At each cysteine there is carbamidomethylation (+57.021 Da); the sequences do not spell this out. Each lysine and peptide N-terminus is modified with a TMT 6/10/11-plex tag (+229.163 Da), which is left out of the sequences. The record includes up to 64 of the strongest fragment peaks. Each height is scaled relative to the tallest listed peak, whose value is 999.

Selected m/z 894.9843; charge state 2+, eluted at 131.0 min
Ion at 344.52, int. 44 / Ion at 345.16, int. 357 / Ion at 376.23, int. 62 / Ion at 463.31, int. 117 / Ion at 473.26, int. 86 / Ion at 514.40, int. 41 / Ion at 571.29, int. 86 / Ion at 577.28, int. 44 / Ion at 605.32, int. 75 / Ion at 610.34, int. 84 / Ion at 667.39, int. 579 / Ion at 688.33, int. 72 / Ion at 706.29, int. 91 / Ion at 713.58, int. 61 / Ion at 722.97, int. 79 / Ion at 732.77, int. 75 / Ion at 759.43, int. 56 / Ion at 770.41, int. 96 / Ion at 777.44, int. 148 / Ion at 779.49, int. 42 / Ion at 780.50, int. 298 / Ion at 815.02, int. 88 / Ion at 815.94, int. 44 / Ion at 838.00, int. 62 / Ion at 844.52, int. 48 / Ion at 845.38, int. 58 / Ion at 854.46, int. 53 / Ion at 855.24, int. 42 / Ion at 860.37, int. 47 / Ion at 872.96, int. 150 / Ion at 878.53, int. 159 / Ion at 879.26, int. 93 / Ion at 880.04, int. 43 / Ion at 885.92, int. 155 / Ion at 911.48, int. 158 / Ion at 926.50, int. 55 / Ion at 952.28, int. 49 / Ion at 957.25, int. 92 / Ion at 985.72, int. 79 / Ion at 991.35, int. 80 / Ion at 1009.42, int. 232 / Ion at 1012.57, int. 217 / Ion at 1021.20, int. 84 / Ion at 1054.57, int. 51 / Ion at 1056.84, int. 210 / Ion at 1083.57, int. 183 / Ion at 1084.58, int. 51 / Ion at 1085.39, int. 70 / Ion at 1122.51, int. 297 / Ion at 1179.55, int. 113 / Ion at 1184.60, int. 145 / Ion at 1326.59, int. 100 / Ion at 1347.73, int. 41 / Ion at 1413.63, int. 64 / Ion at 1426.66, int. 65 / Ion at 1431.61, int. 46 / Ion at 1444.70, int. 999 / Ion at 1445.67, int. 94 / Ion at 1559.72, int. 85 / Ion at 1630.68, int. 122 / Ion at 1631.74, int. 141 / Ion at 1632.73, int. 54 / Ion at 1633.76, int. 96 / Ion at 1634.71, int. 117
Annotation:
345.16  b1
376.23  y1
463.31  y2
577.28  a3
605.32  b3
610.34  y3
667.39  y4
688.33  b4-H2O
706.29  b4
722.97  y11++
759.43  b5-H2O
777.44  b5
780.50  y5
860.37  b6-H2O
878.53  b6
885.92  p-H2O++
911.48  y6
991.35  b7-H2O
1009.42  b7
1012.57  y7
1083.57  y8
1084.58  y8 isotope
1122.51  b8
1179.55  b9
1184.60  y9
1326.59  b10
1347.73  y10
1413.63  b11
1426.66  y11-H2O
1444.70  y11
1445.67  y11 isotope
Candidate peptides:
1. DPYTATMIGFSK (very high)
Chemical formula: C76[13C]8H131N15[15N]2O23S
Monoisotopic mass: 1787.9534 Da
Precursor error: +0.4 ppm
Explained intensity: 67%
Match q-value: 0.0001
Taxon: Homo sapiens
Measured neutral mass: 1787.954 Da

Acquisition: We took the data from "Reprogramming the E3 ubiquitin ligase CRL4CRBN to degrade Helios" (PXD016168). The sample is from Homo sapiens. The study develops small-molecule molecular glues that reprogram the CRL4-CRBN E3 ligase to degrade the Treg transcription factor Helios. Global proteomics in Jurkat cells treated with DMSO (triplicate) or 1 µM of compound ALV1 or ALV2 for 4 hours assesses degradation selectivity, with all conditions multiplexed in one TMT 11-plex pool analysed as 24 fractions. Experimental condition: run type: fraction series; strain: Jurkat; material: cells; health: T-cell acute lymphoblastic leukemia cell line; time: 4 hours; tmt channels: vehicle (DMSO) x3, ALV1 1 µM, ALV2 1 µM; fraction: 6. Enzyme used for proteolysis: trypsin. The measurements used Orbitrap Fusion Lumos as the mass spectrometer and CID for fragmentation. Fragments were measured at unit resolution, so match them within 0.5 m/z.